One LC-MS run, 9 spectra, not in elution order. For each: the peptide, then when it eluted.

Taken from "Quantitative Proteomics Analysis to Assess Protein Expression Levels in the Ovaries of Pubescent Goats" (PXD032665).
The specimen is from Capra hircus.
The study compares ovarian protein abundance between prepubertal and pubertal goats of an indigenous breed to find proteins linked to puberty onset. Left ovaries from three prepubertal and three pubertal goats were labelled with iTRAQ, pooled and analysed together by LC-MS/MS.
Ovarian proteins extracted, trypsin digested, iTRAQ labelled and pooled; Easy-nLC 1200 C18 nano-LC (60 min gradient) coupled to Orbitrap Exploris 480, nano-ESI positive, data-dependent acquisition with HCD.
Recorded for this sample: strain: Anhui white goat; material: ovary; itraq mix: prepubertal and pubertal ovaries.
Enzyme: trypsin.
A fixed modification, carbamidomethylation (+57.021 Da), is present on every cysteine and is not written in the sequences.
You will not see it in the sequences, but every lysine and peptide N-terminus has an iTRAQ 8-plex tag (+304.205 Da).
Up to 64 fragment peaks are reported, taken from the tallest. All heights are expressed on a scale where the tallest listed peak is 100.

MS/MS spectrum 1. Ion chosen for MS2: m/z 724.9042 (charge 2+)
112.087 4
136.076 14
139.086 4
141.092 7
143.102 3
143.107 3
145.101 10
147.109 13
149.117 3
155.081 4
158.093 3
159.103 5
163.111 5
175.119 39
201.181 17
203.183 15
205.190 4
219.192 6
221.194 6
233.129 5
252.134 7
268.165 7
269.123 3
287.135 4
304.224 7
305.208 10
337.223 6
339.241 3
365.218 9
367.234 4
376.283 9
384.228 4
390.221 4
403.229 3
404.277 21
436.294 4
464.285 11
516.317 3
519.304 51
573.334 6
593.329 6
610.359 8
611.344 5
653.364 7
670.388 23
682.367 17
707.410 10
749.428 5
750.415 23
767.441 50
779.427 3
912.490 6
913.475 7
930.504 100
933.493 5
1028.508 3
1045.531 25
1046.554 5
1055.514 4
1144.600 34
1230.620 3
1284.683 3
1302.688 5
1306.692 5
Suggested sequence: VDYPPGLVER
Chance of being right: 0.99
Other contenders: -
What each peak is: immonium R-NH3 at 112.087 | immonium Y at 136.076 | int. PG at 155.081 | y1-NH3 at 158.093 | y1 at 175.119 | int. PPG at 252.134 | int. PGL at 268.165 | y2-NH3 at 287.135 | int. PPGL at 365.218 | int. PGLV at 367.234 | a1 at 376.283 | y7^2+ at 384.228 | y3 at 403.229 | b1 at 404.277 | int. PPGLV at 464.285 | y4 at 516.317 | b2 at 519.304 | y5 at 573.334 | int. PPGLVE at 593.329 | y6-NH3 at 653.364 | y6 at 670.388 | b3 at 682.367 | y7-H2O at 749.428 | y7-NH3 at 750.415 | y7 at 767.441 | b4 at 779.427 | y8-H2O at 912.490 | y8-NH3 at 913.475 | y8 at 930.504 | b6 at 933.493 | y9-NH3 at 1028.508 | y9 at 1045.531
Recorded at 38.9 min

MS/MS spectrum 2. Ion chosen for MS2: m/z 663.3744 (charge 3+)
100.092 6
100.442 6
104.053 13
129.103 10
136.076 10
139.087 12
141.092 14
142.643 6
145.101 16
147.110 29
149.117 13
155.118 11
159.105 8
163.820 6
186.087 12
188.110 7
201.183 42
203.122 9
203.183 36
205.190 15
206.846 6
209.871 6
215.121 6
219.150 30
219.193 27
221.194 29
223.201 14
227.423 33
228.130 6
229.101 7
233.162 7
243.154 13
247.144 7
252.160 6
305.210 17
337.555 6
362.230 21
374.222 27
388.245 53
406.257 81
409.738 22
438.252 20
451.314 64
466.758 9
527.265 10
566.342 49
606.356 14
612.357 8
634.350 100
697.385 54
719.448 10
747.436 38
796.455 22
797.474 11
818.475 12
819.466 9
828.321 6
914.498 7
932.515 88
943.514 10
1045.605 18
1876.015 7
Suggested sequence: TPMIAGGLFVMDK
Chance of being right: 0.99
Other contenders: -
What each peak is: immonium M at 104.053 | int. AGG at 186.087 | int. FV-CO at 219.150 | int. PM at 229.101 | int. FV at 247.144 | whole tag at 305.210 | b1 at 406.257 | y1 at 451.314 | int. PMIAGG at 527.265 | y2 at 566.342 | a3 at 606.356 | b3 at 634.350 | y3 at 697.385 | b4 at 747.436 | y4 at 796.455 | b5 at 818.475 | b7-H2O at 914.498 | b7 at 932.515 | y5 at 943.514 | b8 at 1045.605
Recorded at 54.8 min

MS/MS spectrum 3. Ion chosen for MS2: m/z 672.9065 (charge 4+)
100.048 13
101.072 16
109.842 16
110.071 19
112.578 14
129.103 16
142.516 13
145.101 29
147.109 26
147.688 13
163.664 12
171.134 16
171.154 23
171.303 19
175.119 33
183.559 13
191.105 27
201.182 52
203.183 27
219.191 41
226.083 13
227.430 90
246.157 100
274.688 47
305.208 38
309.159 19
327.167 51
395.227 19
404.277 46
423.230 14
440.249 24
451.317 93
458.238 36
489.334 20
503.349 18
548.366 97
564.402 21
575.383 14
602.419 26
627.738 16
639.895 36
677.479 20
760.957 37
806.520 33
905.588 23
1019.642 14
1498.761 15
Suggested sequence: VVVDKEIEVGGFLFPK
Chance of being right: 0.99
Other contenders: -
What each peak is: y2^2+ at 274.688 | b1 at 404.277 | y1 at 451.317 | b2 at 503.349 | y2 at 548.366 | b5^2+ at 575.383 | b3 at 602.419 | b6^2+ at 639.895 | b8^2+ at 760.957
Recorded at 54.6 min

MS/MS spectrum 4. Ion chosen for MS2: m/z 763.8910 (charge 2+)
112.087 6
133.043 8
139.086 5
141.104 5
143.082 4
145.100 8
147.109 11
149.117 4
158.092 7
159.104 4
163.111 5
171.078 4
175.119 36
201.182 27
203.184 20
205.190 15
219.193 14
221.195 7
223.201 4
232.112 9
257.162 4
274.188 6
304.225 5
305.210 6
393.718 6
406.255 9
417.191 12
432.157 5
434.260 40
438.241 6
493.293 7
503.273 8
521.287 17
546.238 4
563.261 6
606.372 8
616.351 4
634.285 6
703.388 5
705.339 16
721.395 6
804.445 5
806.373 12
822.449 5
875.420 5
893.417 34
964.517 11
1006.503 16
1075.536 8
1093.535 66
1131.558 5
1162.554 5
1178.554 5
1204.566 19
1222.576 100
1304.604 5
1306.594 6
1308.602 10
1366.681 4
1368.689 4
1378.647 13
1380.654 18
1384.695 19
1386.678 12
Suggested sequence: ESLSTAAECVR
Chance of being right: 0.99
Other contenders: -
What each peak is: immonium R-NH3 at 112.087 | immonium C(cam) at 133.043 | int. AA at 143.082 | y1-NH3 at 158.092 | y1 at 175.119 | y2-NH3 at 257.162 | y2 at 274.188 | whole tag at 305.210 | a1 at 406.255 | y3-NH3 at 417.191 | int. AAEC at 432.157 | b1 at 434.260 | a2 at 493.293 | b2-H2O at 503.273 | b2 at 521.287 | y4-NH3 at 546.238 | y4 at 563.261 | a3 at 606.372 | b3-H2O at 616.351 | b4-H2O at 703.388 | y6 at 705.339 | b4 at 721.395 | b5-H2O at 804.445 | y7 at 806.373 | b5 at 822.449 | y8-H2O at 875.420 | y8 at 893.417 | b7 at 964.517 | y9 at 1006.503 | y10-H2O at 1075.536 | y10 at 1093.535
Recorded at 31.6 min

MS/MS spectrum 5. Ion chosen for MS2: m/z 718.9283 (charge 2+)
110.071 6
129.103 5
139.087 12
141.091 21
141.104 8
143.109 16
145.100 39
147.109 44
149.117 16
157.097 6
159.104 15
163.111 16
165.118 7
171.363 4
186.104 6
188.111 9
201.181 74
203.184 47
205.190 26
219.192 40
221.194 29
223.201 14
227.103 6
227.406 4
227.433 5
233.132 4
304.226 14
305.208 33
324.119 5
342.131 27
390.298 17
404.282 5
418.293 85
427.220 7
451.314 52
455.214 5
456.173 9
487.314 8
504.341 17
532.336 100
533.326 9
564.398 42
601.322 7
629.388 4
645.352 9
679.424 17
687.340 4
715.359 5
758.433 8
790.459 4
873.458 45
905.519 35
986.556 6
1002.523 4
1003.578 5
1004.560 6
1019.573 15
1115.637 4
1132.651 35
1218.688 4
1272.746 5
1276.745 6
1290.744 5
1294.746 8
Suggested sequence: LNPEDIK
Chance of being right: 0.99
Other contenders: -
What each peak is: whole tag at 305.208 | a1 at 390.298 | b1 at 418.293 | y1 at 451.314 | int. PEDI at 455.214 | a2 at 504.341 | b2 at 532.336 | y2 at 564.398 | b3 at 629.388 | y3 at 679.424 | b4 at 758.433 | y4-H2O at 790.459 | b5 at 873.458 | y5 at 905.519
Recorded at 35.9 min

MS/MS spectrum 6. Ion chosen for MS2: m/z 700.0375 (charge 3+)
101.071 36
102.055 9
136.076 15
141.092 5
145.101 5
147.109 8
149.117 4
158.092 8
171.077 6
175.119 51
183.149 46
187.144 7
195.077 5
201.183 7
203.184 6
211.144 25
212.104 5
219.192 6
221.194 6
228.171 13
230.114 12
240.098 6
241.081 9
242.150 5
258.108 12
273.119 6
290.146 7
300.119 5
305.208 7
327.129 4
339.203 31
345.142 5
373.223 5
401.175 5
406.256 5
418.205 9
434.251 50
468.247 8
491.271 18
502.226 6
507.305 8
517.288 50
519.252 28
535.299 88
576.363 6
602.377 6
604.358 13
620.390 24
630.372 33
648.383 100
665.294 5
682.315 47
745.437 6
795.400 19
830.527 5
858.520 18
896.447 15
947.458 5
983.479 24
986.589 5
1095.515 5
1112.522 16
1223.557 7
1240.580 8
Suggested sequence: ETIPLQESTLYTQDR
Chance of being right: 0.99
Other contenders: -
What each peak is: immonium Q at 101.071 | immonium E at 102.055 | immonium Y at 136.076 | y1-NH3 at 158.092 | y1 at 175.119 | int. IP-CO at 183.149 | int. IP at 211.144 | int. TQ-H2O at 212.104 | int. TQ at 230.114 | int. QE-H2O at 240.098 | int. LQ at 242.150 | int. QE at 258.108 | y2-NH3 at 273.119 | y2 at 290.146 | int. QES-H2O at 327.129 | int. PLQ at 339.203 | int. QES at 345.142 | y3-NH3 at 401.175 | a1 at 406.256 | y3 at 418.205 | b1 at 434.251 | int. PLQE at 468.247 | y4-NH3 at 502.226 | a2 at 507.305 | b2-H2O at 517.288 | y4 at 519.252 | b2 at 535.299 | a3 at 620.390 | b3-H2O at 630.372 | b3 at 648.383 | y5-NH3 at 665.294 | y5 at 682.315 | b4 at 745.437 | y6 at 795.400 | a5 at 830.527 | b5 at 858.520 | y7 at 896.447 | y8 at 983.479 | b6 at 986.589 | y9 at 1112.522 | y10-NH3 at 1223.557 | y10 at 1240.580
Recorded at 42.0 min

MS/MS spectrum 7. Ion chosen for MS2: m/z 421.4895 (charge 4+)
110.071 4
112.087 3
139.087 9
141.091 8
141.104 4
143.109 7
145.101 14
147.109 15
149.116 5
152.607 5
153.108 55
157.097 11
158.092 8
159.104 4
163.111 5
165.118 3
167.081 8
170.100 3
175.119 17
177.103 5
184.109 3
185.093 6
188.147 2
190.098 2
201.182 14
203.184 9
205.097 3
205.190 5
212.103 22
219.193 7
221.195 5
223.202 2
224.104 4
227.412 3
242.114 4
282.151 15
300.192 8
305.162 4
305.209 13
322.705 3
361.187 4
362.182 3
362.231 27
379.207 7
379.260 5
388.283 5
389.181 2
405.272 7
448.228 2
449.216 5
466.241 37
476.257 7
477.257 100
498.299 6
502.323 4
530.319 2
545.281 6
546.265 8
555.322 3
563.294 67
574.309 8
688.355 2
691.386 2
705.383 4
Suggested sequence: GDPNKPSGFR
Chance of being right: 0.99
Other contenders: -
What each peak is: immonium R-NH3 at 112.087 | int. PS-CO at 157.097 | y1-NH3 at 158.092 | int. PS-H2O at 167.081 | y1 at 175.119 | int. GF-CO at 177.103 | int. PN-CO at 184.109 | int. PS at 185.093 | int. GF at 205.097 | int. PN at 212.103 | int. PSG-H2O at 224.104 | int. PSG at 242.114 | y5^2+ at 282.151 | y2-NH3 at 305.162 | whole tag at 305.209 | y3-NH3 at 362.182 | b1 at 362.231 | y3 at 379.207 | int. PSGF at 389.181 | y4-H2O at 448.228 | y4-NH3 at 449.216 | y4 at 466.241 | b2 at 477.257 | y6^2+ at 498.299 | y5-H2O at 545.281 | y5-NH3 at 546.265 | y7^2+ at 555.322 | y5 at 563.294 | b3 at 574.309 | b4 at 688.355
Recorded at 24.8 min

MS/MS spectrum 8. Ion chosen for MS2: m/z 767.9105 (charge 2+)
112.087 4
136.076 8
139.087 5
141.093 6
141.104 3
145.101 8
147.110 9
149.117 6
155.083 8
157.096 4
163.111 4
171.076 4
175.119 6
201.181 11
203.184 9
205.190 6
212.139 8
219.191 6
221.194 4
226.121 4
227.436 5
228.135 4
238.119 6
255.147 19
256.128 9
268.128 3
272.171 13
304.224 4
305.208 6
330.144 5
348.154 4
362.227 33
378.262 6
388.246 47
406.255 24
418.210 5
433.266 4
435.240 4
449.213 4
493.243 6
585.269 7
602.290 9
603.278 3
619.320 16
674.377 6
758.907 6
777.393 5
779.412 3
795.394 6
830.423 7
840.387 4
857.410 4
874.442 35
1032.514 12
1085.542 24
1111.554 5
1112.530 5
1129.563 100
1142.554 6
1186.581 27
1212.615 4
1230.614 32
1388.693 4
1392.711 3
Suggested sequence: TPGTPGTPSYPR
Chance of being right: 0.99
Other contenders: -
What each peak is: immonium R-NH3 at 112.087 | immonium Y at 136.076 | int. PG at 155.083 | y1 at 175.119 | int. PGT-H2O at 238.119 | y2-NH3 at 255.147 | int. PGT at 256.128 | y2 at 272.171 | int. PSY-H2O at 330.144 | int. PSY at 348.154 | a1 at 378.262 | b1 at 406.255 | y3-NH3 at 418.210 | y3 at 435.240 | y5-NH3 at 602.290 | int. PGTPSY at 603.278 | y5 at 619.320 | parent-H2O^2+ at 758.907 | y7 at 777.393 | y8-NH3 at 857.410 | y8 at 874.442 | y10 at 1032.514 | y11-H2O at 1111.554 | y11-NH3 at 1112.530 | y11 at 1129.563
Recorded at 28.1 min

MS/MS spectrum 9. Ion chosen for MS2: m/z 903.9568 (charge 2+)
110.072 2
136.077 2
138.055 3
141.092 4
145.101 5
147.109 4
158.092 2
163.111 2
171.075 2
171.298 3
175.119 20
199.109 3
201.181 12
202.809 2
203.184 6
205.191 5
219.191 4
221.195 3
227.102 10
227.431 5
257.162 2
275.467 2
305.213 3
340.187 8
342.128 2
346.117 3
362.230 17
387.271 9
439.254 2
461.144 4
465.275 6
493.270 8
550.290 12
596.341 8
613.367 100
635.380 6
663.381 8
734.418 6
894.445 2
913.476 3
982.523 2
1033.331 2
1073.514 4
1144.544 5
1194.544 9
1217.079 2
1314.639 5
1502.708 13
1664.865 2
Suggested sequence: GMGLACGQDPELVR
Chance of being right: 0.99
Other contenders: -
What each peak is: y1-NH3 at 158.092 | y1 at 175.119 | int. PE-CO at 199.109 | int. PE at 227.102 | y2-NH3 at 257.162 | whole tag at 305.213 | int. PEL at 340.187 | int. DPE at 342.128 | int. CGQ at 346.117 | b1 at 362.230 | y3 at 387.271 | int. PELV at 439.254 | int. CGQD at 461.144 | a2 at 465.275 | b2 at 493.270 | b3 at 550.290 | y5-NH3 at 596.341 | y5 at 613.367 | a4 at 635.380 | b4 at 663.381 | b5 at 734.418 | b6 at 894.445 | y8 at 913.476 | y9 at 1073.514 | y10 at 1144.544 | b9 at 1194.544 | y12 at 1314.639
Recorded at 38.5 min